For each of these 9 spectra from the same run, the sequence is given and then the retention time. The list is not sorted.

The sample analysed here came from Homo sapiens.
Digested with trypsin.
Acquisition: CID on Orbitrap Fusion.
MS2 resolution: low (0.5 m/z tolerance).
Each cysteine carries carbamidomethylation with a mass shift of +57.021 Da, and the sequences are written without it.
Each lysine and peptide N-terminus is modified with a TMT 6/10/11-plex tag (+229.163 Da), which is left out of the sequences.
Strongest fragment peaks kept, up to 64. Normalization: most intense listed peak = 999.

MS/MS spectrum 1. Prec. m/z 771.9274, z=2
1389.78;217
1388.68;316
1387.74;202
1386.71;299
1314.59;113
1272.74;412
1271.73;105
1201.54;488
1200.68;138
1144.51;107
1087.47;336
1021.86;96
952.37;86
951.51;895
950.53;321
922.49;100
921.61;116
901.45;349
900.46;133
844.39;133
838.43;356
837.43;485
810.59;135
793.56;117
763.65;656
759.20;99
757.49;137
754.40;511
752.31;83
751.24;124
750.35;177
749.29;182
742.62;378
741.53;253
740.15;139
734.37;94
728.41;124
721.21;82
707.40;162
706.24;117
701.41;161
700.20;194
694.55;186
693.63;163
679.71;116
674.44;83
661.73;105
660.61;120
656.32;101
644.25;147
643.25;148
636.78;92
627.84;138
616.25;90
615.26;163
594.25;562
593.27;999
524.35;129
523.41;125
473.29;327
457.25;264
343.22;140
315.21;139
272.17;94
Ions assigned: 272.17 (y2 +PR), 593.27 (y5 +PSH), 706.24 (y6 +I), 900.46 (y8 +GH), 1200.68 (y10 +NW), 343.22 (b1 +L), 457.25 (b2 +N), 643.25 (b3 +W), 837.43 (b5 +GH), 950.53 (b6 +I), 1271.73 (b9 +PSH), 315.21 (a1), 615.26 (a3)
First choice: LNWGHIPSHPR
Match probability: 99%
Eluted at 42.8 min

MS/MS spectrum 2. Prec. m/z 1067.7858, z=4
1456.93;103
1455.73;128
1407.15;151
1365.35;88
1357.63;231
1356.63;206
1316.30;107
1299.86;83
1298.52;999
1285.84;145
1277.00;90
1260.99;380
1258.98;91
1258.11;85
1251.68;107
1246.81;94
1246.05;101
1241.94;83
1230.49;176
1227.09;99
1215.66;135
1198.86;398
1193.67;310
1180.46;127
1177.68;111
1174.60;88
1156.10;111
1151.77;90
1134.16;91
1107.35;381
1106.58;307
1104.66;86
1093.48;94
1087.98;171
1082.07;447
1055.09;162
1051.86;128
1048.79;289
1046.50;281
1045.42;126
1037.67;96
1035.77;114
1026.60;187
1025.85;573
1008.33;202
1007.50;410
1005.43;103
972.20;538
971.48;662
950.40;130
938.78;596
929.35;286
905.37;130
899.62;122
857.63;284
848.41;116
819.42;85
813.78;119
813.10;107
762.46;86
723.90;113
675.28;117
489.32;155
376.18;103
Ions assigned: 376.18 (y1 +K), 489.32 (y2 +L), 675.28 (y3 +W), 950.40 (y5 +M[+15.9949]Q), 1007.50 (y6 +G), 1106.58 (y7 +V), 1193.67 (y8 +S), 1356.63 (y9 +Y), 1455.73 (y10 +V), 1299.86 (y32^3), 762.46 (b5), 723.90 (b11^2), 1177.68 (b19^2), 1285.84 (b21^2 +TD), 1357.63 (b23^2 +SG), 1407.15 (b24^2 +V), 938.78 (b24^3), 971.48 (b25^3 +V), 1025.85 (b26^3 +Y), 1055.09 (b27^3 +S), 1198.86 (b31^3), 1298.52 (b33^3 +WL), 1087.98 (y17^2 or b28^3), 1156.10 (y18^2 or b30^3), 1008.33 (y6 M+1)
First choice: AAVYQPQPHPQPPPYGHCVTDSGVVYSVGM[+15.9949]QWLK
Match probability: 90%
Eluted at 117.5 min

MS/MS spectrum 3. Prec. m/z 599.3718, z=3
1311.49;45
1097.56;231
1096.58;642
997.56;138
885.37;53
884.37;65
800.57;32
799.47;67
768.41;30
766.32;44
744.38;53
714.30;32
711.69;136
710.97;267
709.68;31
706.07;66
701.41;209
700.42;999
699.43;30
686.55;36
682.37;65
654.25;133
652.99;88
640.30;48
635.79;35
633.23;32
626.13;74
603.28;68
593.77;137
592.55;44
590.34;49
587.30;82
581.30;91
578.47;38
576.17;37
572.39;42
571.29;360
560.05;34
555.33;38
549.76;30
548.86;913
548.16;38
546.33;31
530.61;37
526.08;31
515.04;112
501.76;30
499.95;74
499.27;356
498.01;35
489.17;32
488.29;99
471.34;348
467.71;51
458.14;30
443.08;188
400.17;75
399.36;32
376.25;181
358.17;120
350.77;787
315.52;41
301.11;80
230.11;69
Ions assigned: 376.25 (y1 +K), 546.33 (y3 +GI), 603.28 (y4 +G), 700.42 (y5 +P), 350.77 (y5^2), 799.47 (y6 +V), 400.17 (y6^2), 358.17 (b1 +Q), 884.37 (b6), 443.08 (b6^2), 997.56 (b7 +I), 499.27 (b7^2), 1096.58 (b8 +V), 548.86 (b8^2), 654.25 (b11^2 +PGG), 682.37 (y5-H2O), 640.30 (b4-NH3), 471.34 (b2 or y2-H2O), 710.97 (b12^2 or y12-H2O^2), 701.41 (y5 M+1), 800.57 (y6 M+1), 1097.56 (b8 M+1)
First choice: QIGENLIVPGGIK
Match probability: 99%
Eluted at 121.2 min

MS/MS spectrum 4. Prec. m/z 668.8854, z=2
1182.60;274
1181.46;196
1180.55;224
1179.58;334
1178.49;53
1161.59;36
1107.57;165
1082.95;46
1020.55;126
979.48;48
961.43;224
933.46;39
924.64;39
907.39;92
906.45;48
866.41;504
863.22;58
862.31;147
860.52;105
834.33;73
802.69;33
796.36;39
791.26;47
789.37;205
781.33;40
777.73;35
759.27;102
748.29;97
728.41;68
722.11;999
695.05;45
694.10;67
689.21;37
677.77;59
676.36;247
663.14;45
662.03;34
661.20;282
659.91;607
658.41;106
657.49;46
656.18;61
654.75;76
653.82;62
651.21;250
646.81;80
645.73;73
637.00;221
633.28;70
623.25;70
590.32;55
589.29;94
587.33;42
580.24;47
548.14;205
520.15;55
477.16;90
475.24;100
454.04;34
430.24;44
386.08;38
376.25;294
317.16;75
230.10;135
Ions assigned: 376.25 (y1 +K), 475.24 (y2 +V), 589.29 (y3 +N), 676.36 (y4 +S), 789.37 (y5 +I), 860.52 (y6 +A), 1020.55 (y7 +C), 317.16 (b1 +S), 477.16 (b2 +C), 548.14 (b3 +A), 661.20 (b4 +I), 748.29 (b5 +S), 862.31 (b6 +N), 961.43 (b7 +V), 658.41 (y4-H2O), 520.15 (a3), 633.28 (a4), 834.33 (a6), 933.46 (a7), 659.91 (precursor-H2O^2), 662.03 (b4 M+1), 863.22 (b6 M+1)
First choice: SCAISNVK
Match probability: 99%
Eluted at 39.4 min

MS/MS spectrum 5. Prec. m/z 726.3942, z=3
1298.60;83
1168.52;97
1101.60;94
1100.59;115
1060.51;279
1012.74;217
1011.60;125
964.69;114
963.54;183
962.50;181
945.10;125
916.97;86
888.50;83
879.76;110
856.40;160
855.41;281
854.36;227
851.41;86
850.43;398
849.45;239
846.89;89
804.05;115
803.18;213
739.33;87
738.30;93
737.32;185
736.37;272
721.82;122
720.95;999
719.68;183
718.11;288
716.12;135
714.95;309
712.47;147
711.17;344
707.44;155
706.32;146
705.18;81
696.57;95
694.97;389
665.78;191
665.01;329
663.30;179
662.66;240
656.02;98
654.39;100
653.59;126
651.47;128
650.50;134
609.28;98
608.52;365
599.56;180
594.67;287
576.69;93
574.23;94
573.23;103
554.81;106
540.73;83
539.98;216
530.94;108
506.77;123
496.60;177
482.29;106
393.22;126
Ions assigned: 573.23 (y5), 736.37 (y6 +Y), 849.45 (y7 +L), 962.50 (y8 +L), 854.36 (b6), 539.98 (b8^2 +HS), 608.52 (b9^2 +H), 665.01 (b10^2 +L), 803.18 (b12^2 +LY)
First choice: LNGPQDHSHLLYSTIPR
Match probability: 99%
Eluted at 65.6 min

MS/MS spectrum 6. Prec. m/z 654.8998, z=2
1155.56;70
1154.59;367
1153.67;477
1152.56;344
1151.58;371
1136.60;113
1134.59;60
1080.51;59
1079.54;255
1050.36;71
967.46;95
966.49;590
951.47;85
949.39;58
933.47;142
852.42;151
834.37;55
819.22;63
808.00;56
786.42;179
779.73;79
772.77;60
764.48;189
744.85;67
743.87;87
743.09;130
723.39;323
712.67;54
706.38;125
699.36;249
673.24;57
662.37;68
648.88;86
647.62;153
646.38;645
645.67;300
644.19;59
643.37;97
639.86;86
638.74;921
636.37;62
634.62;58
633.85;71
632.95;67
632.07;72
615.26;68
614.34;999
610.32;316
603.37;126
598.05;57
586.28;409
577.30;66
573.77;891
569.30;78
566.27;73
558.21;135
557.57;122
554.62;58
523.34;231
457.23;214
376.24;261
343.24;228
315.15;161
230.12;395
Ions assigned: 376.24 (y1 +K), 523.34 (y2 +F), 610.32 (y3 +S), 723.39 (y4 +L), 852.42 (y5 +E), 966.49 (y6 +N), 343.24 (b1 +L), 457.23 (b2 +N), 586.28 (b3 +E), 699.36 (b4 +L), 786.42 (b5 +S), 933.47 (b6 +F), 706.38 (y4-NH3), 834.37 (y5-H2O), 949.39 (y6-NH3), 569.30 (b3-NH3), 315.15 (a1), 558.21 (a3), 645.67 (precursor-H2O^2), 967.46 (y6 M+1)
First choice: LNELSFK
Match probability: 95%
Eluted at 98.6 min

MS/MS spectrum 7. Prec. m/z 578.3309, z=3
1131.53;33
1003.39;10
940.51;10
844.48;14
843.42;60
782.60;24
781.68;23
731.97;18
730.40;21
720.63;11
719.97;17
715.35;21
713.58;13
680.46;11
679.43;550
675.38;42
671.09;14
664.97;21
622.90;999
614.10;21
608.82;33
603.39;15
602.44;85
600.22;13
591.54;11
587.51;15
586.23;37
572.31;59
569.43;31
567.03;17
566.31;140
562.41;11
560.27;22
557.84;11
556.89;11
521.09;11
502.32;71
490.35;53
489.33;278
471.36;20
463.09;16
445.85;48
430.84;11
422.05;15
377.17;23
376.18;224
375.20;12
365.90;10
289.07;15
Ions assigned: 376.18 (y1 +K), 489.33 (y2 +L), 602.44 (y3 +L), 730.40 (y4 +Q), 445.85 (y5^2 +C), 586.23 (b3 +GLW), 715.35 (b4 +E), 843.42 (b5 +Q), 502.32 (b6^2 +C), 1131.53 (b7 +Q), 566.31 (b7^2), 622.90 (b8^2 +L), 679.43 (b9^2 +L), 572.31 (precursor-H2O^3), 377.17 (y1 M+1), 490.35 (y2 M+1), 603.39 (y3 M+1), 844.48 (b5 M+1)
First choice: GLWEQCQLLK
Match probability: 99%
Eluted at 113.0 min

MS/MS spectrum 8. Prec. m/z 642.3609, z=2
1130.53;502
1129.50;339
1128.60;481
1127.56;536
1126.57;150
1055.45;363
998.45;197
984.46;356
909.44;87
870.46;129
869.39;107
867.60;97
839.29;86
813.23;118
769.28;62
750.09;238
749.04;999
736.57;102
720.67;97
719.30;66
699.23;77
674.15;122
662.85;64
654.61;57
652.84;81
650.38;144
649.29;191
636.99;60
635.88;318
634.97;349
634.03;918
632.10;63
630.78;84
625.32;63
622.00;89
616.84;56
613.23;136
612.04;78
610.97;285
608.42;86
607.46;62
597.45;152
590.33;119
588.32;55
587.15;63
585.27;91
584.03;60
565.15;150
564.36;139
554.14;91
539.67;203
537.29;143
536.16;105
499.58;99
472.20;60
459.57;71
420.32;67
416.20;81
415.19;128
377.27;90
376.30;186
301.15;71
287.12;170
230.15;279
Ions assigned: 376.30 (y1 +K), 536.16 (y2 +C), 649.29 (y3 +L), 869.39 (y5 +GY), 301.15 (b1 +A), 415.19 (b2 +N), 472.20 (b3 +G)
First choice: ANGYLCK
Match probability: 98%
Eluted at 44.4 min

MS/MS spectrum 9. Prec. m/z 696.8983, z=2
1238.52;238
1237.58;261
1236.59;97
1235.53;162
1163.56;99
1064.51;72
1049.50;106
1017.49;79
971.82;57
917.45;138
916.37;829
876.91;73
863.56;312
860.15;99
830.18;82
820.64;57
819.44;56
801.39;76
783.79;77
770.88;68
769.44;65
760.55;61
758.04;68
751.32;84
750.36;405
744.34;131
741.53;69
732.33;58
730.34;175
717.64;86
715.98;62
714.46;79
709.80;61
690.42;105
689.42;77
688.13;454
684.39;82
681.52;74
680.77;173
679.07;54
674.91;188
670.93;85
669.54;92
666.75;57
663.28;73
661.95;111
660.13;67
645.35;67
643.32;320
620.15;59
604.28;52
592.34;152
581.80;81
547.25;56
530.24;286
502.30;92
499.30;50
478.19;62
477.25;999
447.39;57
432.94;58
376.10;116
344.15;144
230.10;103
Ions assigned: 477.25 (y2 +TK), 592.34 (y3 +D), 663.28 (y4 +A), 750.36 (y5 +S), 863.56 (y6 +L), 1049.50 (y7 +W), 344.15 (b1 +N), 530.24 (b2 +W), 643.32 (b3 +L), 730.34 (b4 +S), 801.39 (b5 +A), 916.37 (b6 +D), 1017.49 (b7 +T), 645.35 (y4-H2O), 732.33 (y5-H2O), 502.30 (a2), 376.10 (y1 or y5^2), 688.13 (precursor-H2O^2), 478.19 (y2 M+1), 751.32 (y5 M+1), 917.45 (b6 M+1)
First choice: NWLSADTK
Match probability: 99%
Eluted at 74.1 min